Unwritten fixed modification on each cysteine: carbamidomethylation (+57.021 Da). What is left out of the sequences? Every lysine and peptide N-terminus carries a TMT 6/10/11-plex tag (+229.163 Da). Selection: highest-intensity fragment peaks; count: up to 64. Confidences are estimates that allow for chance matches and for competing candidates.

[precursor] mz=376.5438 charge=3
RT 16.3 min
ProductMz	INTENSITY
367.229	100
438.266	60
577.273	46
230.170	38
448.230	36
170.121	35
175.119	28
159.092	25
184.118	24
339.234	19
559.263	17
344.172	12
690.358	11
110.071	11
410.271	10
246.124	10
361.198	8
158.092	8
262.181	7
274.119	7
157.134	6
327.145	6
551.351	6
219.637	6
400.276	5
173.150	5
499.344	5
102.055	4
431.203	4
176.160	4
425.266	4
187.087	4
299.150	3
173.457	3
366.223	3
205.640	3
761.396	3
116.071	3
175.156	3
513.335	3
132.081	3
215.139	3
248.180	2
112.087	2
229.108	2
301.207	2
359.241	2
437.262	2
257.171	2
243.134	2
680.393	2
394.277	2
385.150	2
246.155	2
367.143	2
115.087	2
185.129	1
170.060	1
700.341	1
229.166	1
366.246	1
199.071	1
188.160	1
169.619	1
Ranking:
- HALESWR, probability 99%
PTMs: only the fixed ones | Formula: C48[13C]4H79N14[15N]O13 | Calculated monoisotopic mass: 1126.6086 Da | Precursor mass error: +0.8 ppm | Intensity explained: 80% | Bond coverage: 6 of 6 | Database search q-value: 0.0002 | Protein match: Nuclear pore complex protein Nup205 (NUP205, Q92621) | Protein's organism: Homo sapiens | Measured neutral mass: 1126.610 Da
Identified fragments: 102.06 imm. E, 110.07 imm. H, 112.09 imm. R-NH3, 157.13 internal-AL-CO, 158.09 y_1-NH3+, 159.09 imm. W, 175.12 y_1+, 184.12 b_1++, 185.13 internal-AL, 215.14 internal-LE-CO, 219.64 b_2++, 230.17 whole tag, 243.13 internal-LE, 246.12 internal-SW-CO, 274.12 internal-SW, 339.23 a_1+, 344.17 y_2-NH3+, 361.20 y_2+, 367.23 b_1+, 410.27 a_2+, 431.20 y_3-NH3+, 438.27 b_2+, 448.23 y_3+, 551.35 b_3+, 559.26 y_4-H2O+, 577.27 y_4+, 680.39 b_4+, 690.36 y_5+, 761.40 y_6+

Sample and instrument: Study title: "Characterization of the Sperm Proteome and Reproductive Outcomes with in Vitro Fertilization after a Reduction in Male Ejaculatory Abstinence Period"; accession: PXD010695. Source species: Homo sapiens. The sample: material: sperm from semen; clinical group: normal. Peptides were produced with trypsin as the protease. MS/MS on Orbitrap Fusion, fragmentation by HCD.